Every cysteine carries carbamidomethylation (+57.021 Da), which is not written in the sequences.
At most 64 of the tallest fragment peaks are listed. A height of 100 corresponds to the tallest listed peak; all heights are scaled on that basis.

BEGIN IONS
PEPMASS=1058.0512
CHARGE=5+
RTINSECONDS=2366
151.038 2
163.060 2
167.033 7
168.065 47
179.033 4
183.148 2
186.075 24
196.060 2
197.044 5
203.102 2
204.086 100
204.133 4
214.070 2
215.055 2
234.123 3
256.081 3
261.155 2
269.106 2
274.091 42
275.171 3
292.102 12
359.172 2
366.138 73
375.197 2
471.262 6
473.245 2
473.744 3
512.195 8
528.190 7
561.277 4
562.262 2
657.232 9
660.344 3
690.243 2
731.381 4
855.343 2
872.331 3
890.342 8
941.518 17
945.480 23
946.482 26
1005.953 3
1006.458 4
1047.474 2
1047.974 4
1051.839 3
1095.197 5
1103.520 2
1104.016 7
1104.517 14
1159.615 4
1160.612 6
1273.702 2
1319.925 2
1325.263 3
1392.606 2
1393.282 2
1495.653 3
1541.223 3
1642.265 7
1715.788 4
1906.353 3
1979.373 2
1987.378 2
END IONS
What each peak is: no ion series assigned
Peptide call: no peptide assigned

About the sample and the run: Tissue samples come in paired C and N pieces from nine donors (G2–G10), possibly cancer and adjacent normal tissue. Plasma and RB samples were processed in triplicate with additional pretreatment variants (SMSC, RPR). Enzyme used for proteolysis: trypsin. Fragmented using HCD.